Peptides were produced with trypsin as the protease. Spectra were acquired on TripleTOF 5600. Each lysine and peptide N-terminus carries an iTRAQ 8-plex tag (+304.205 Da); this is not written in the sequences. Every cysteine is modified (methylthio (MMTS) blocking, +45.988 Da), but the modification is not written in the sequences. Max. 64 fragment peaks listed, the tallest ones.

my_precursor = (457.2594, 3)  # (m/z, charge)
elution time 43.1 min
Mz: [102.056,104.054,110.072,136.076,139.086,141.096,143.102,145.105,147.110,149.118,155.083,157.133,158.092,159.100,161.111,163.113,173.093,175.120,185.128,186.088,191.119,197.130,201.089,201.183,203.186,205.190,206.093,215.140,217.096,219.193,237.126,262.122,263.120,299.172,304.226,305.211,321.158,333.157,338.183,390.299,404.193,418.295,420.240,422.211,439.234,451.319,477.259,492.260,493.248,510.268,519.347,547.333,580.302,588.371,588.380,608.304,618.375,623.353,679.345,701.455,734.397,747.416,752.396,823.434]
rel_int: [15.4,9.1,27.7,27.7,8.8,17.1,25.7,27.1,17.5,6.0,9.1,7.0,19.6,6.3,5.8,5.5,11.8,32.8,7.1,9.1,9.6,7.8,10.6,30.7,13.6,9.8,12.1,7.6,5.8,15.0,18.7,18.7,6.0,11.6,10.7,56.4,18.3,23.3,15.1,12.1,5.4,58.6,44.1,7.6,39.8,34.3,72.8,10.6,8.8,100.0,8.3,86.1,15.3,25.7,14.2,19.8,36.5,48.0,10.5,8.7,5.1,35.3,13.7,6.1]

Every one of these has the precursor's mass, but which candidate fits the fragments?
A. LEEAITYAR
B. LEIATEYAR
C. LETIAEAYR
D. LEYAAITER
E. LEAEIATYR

Best fit: E
Match counts for b and y ions: 7 for A, 4 for B, 5 for C, 4 for D and 11 for E.

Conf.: high, 99%
Matched peaks:
imm(E) 102.056
imm(Y) 136.076
internal AT-H2O 155.083
internal IA-CO 157.133
y(1)-NH3 158.092
internal AT 173.093
y(1) 175.120
internal IA 185.128
internal EA 201.089
cleaved tag 305.211
y(2)-NH3 321.158
y(2) 338.183
a(1) 390.299
b(1) 418.295
y(3)-NH3 422.211
y(3) 439.234
y(4)-H2O 492.260
y(4)-NH3 493.248
y(4) 510.268
a(2) 519.347
b(2) 547.333
b(3) 618.375
y(5) 623.353
b(4) 747.416
y(6) 752.396
y(7) 823.434